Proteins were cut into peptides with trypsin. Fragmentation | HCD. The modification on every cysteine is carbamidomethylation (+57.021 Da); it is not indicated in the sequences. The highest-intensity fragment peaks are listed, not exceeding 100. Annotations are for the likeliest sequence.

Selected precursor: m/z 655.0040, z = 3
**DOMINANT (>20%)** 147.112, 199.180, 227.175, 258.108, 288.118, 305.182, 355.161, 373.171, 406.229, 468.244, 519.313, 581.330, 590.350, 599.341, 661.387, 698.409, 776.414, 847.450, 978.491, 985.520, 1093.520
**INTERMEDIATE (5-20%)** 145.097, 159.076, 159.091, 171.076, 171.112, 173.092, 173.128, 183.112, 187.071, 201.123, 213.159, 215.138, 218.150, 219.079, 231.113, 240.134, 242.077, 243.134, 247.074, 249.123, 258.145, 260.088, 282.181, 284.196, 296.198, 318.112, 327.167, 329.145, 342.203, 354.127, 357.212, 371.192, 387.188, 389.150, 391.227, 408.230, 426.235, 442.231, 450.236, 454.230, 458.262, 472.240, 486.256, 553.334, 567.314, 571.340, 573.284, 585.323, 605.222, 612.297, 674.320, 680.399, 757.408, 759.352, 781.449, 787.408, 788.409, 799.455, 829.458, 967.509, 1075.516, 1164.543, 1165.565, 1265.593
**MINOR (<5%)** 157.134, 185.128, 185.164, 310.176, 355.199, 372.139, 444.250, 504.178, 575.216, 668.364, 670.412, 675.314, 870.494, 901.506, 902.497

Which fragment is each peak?
145.097 TA-28 internal, 147.112 y1, 157.134 AI-28 internal, 159.076 SA internal, 173.092 TA internal, 185.128 AI internal, 185.164 IV-28 internal, 187.071 AD internal, 199.180 a2, 201.123 y2-17, 213.159 IV internal, 215.138 IT internal, 218.150 y2, 219.079 DM-28 internal, 227.175 b2, 240.134 GSI-18 internal, 242.077 DGS-18 internal, 247.074 DM internal, 258.108 ADA internal, 258.145 GSI internal, 260.088 DGS internal, 288.118 TAD internal, 305.182 y3, 318.112 ADM internal, 329.145 ADAA internal, 342.203 b3, 357.212 GSIV internal, 371.192 DAAI internal, 373.171 LDGS internal, 387.188 VTAD internal, 389.150 ADMA internal, 406.229 y4, 458.262 a5, 468.244 b5-18, 486.256 b5, 519.313 y5, 571.340 a6, 581.330 b6-18, 590.350 y6, 599.341 b6, 661.387 y7, 670.412 a7, 674.320 y14-17^2, 680.399 b7-18, 698.409 b7, 776.414 y8, 781.449 b8-18, 799.455 b8, 847.450 y9, 870.494 b9, 967.509 b10-18, 978.491 y10, 985.520 b10, 1075.516 y11-18, 1093.520 y11, 1265.593 y13

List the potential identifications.
ILDGSIVTADMADAAITSAK
Match probability: 99%
Close rivals: -

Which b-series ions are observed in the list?
b2, b3, b5, b6, b7, b8, b9 and b10.